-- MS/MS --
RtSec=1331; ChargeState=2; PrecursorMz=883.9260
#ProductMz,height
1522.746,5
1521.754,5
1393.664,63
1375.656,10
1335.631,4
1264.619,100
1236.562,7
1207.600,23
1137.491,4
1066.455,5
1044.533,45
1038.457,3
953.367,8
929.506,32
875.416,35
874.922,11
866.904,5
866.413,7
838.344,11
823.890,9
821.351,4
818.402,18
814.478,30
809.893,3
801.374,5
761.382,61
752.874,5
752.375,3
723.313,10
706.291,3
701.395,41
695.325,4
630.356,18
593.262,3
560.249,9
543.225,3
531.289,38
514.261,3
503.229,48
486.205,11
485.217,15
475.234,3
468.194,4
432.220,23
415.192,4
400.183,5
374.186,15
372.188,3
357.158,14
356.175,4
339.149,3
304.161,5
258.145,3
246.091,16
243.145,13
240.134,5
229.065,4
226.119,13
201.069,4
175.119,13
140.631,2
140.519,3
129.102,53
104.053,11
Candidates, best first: {"MNKEGYDDIAVVQER": 0.99}
Mods: none
Elemental formula: C74H119N21O27S
Precursor mass error: +3.9 ppm
Bond coverage: 14 of 14
Source protein: Beta-lactamase domain protein (Celly_2208, F0RFQ4)
Residues: 240-254
Organism: Cellulophaga lytica
Order not shown by the fragments: none
Marked peaks:
mz,ion
104.053,imm(M)
175.119,y1
229.065,b2-NH3
240.134,int(KE-H2O)
243.145,int(NK)
246.091,b2
258.145,int(KE)
304.161,y2
356.175,b3-H2O
357.158,b3-NH3
372.188,int(NKE)
374.186,b3
415.192,y3-NH3
432.220,y3
475.234,a4
485.217,b4-H2O
486.205,b4-NH3
503.229,b4
514.261,y4-NH3
531.289,y4
543.225,b5-NH3
560.249,b5
630.356,y5
701.395,y6
706.291,b6-NH3
723.313,b6
752.375,y13-H2O++
752.874,y13-NH3++
761.382,y13++
809.893,y14-NH3++
814.478,y7
818.402,y14++
838.344,b7
874.922,precursor-H2O++
875.416,precursor-NH3++
929.506,y8
953.367,b8
1038.457,a9
1044.533,y9
1066.455,b9
1137.491,b10
1207.600,y10
1236.562,b11
1264.619,y11
1335.631,b12
1375.656,y12-H2O
1393.664,y12
1521.754,y13
1522.746,y13 isotope

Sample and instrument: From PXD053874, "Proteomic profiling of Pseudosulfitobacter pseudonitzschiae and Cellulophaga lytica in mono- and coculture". Species in the dataset: Cellulophaga lytica and Pseudosulfitobacter pseudonitzschiae. Sample details: material: cells from agar colonies; medium: RMAR agar (1.2% agar). Digest: trypsin. How were the spectra acquired? On Orbitrap Exploris 480, using HCD.